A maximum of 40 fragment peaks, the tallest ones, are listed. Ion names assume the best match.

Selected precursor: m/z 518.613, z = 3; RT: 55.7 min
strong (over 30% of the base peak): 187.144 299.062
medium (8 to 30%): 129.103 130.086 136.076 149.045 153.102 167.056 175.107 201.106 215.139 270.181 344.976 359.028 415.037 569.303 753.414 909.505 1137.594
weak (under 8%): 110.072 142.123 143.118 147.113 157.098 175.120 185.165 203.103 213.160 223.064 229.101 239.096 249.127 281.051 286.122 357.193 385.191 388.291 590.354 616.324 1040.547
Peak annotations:
147.113 y1
388.291 y3
590.354 y5
753.414 y6
909.505 y8
1040.547 y9
1137.594 y10
569.303 y10++
215.139 b2
129.103 y1-H2O
130.086 y1-NH3
187.144 a2
157.098 int GV
175.107 int TT-CO
201.106 int PM-CO
203.103 int TT
229.101 int PM
286.122 int PMG
385.191 int PMGV
136.076 immonium Y
Best candidate: TITTPMGVYSDKLK
Reliability: 0.99
Chemical formula: C69H116N16O22S
Theoretical neutral mass: 1552.8171 Da
From protein: Lipoprotein, YaeC family (Pden_4308, A1BA28)
Location: 104-117
Precursor neutral mass: 1552.817 Da

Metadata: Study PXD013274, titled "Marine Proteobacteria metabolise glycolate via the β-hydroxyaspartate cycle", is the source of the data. organism=Paracoccus denitrificans PD1222. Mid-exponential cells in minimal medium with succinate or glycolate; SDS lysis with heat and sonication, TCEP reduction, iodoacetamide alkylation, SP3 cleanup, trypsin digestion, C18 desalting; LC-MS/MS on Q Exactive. Conditions of this sample: strain: PD1222; material: cells; time: mid-exponential phase; extract: SDS lysate, tryptic peptides (SP3). Enzymatic digestion was performed using trypsin. The spectra were recorded on Q Exactive.